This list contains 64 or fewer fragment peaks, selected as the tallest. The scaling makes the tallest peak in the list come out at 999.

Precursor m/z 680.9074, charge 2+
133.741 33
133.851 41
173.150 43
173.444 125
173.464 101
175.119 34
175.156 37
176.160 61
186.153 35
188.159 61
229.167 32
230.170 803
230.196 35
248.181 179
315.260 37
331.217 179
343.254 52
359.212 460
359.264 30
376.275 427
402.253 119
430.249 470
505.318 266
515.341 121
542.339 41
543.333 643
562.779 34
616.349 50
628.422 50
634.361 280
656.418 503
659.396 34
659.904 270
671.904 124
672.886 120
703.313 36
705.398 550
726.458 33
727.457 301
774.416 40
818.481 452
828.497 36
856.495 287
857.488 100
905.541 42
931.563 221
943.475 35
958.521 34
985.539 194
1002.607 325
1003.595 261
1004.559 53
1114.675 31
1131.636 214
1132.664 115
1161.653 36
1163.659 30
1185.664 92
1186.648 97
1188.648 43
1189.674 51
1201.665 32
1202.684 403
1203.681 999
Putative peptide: (+229.16)-EALLAEEK(+229.16) 0.99
Formula: C55[13C]8H107N11[15N]2O19
Error: -0.9 ppm
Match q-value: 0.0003
Observed mass: 1359.800 Da
Order not fixed by the main ion series: none
Peaks accounted for:
133.741 33 unknown
133.851 41 unknown
173.150 43 unknown
173.444 125 unknown
173.464 101 unknown
175.119 34 unknown
175.156 37 unknown
176.160 61 unknown
186.153 35 unknown
188.159 61 unknown
229.167 32 unknown
230.170 803 intact tag
230.196 35 unknown
248.181 179 unknown
315.260 37 unknown
331.217 179 a1
343.254 52 unknown
359.212 460 b1
359.264 30 unknown
376.275 427 y1
402.253 119 a2
430.249 470 b2
505.318 266 y2
515.341 121 a3
542.339 41 unknown
543.333 643 b3
562.779 34 unknown
616.349 50 y3-H2O
628.422 50 a4
634.361 280 y3
656.418 503 b4
659.396 34 unknown
659.904 270 unknown
671.904 124 p-H2O++
672.886 120 unknown
703.313 36 unknown
705.398 550 y4
726.458 33 unknown
727.457 301 b5
774.416 40 unknown
818.481 452 y5
828.497 36 a6
856.495 287 b6
857.488 100 unknown
905.541 42 unknown
931.563 221 y6
943.475 35 unknown
958.521 34 unknown
985.539 194 b7
1002.607 325 y7
1003.595 261 unknown
1004.559 53 unknown
1114.675 31 unknown
1131.636 214 unknown
1132.664 115 unknown
1161.653 36 unknown
1163.659 30 unknown
1185.664 92 unknown
1186.648 97 unknown
1188.648 43 unknown
1189.674 51 unknown
1201.665 32 unknown
1202.684 403 unknown
1203.681 999 unknown

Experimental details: Organism: Arabidopsis thaliana. Quantitative proteomics of Arabidopsis thaliana seedlings comparing the gr1 mutant with wild type. Samples were TMT 6-plex labelled, pooled and fractionated by high pH reverse-phase HPLC, so each run is one fraction of the mixed sample. Sample details: material: seedling. The peptides come from proteins digested with trypsin. Spectra were recorded on Q Exactive using HCD fragmentation.